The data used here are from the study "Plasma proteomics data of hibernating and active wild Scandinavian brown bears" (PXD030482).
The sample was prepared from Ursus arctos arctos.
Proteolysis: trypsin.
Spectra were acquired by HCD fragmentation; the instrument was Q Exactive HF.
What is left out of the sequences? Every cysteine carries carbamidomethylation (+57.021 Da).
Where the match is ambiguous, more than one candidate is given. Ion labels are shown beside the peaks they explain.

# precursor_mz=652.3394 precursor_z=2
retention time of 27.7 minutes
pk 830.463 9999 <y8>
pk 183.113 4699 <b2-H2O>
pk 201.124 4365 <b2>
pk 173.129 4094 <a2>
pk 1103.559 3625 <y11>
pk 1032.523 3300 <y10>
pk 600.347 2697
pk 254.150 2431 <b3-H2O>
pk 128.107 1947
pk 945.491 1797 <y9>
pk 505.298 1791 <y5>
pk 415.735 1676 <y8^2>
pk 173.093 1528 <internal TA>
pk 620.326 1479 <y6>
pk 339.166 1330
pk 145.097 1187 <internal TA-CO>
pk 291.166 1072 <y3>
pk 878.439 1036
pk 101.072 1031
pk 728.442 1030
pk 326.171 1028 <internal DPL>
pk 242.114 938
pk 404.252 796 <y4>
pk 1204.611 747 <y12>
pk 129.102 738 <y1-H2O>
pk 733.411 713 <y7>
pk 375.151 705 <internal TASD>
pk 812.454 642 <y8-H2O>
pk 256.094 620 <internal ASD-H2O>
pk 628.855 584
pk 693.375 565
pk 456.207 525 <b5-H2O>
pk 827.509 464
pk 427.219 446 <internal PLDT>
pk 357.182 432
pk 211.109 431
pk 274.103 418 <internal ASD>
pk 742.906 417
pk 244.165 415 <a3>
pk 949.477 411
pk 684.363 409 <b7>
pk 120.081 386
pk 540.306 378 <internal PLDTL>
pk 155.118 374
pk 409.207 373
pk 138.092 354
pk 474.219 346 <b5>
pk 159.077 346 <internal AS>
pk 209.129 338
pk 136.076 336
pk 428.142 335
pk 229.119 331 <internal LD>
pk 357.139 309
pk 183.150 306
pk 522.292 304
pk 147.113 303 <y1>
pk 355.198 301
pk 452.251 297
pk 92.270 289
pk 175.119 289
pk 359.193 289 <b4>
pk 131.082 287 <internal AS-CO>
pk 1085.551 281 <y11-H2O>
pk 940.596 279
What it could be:
1) VTASDPLDTLGSK, confident, 99%
Modifications: none; Precursor mass error: -1.9 ppm; Bond coverage: 11 of 12; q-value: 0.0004